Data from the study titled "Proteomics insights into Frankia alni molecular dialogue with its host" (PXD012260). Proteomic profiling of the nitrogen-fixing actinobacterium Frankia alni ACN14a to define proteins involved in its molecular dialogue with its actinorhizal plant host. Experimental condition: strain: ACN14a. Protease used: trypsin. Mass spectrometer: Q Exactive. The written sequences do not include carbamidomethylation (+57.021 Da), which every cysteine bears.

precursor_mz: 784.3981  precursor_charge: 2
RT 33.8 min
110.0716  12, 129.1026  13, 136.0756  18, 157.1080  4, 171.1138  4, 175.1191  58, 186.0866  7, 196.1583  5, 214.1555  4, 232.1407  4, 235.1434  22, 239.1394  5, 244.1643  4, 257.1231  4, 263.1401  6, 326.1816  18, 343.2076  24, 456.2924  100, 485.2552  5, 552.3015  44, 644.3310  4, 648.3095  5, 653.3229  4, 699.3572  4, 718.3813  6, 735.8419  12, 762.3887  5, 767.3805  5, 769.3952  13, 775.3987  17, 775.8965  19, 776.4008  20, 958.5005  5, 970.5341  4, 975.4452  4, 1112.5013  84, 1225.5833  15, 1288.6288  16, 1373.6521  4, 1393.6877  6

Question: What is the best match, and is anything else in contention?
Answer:
* YVSDQTRFDIPAR: 99%

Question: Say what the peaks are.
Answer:
136.0756 → immonium Y
157.1080 → y1-H2O
175.1191 → y1
235.1434 → a2
263.1401 → b2
326.1816 → y3-NH3
343.2076 → y3
456.2924 → y4
552.3015 → y9 2+
644.3310 → y11-H2O 2+
653.3229 → y11 2+
718.3813 → y6
775.3987 → parent-H2O 2+
775.8965 → parent-H2O 2+ isotope
776.4008 → parent-H2O 2+ 2nd isotope
958.5005 → y8-NH3
1112.5013 → b9
1225.5833 → b10
1288.6288 → y11-NH3
1393.6877 → b12

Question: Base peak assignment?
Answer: That's y4 at m/z 456.2924, in other words the last 4 residues (IPAR), charge 1+.

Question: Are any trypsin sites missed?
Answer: Missed sites: 1, after R7.

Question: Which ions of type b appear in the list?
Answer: b2, b9, b10 and b12.

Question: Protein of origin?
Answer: D-alanine--D-alanine ligase (ddlA, Q0RDM2), residues 270 to 282.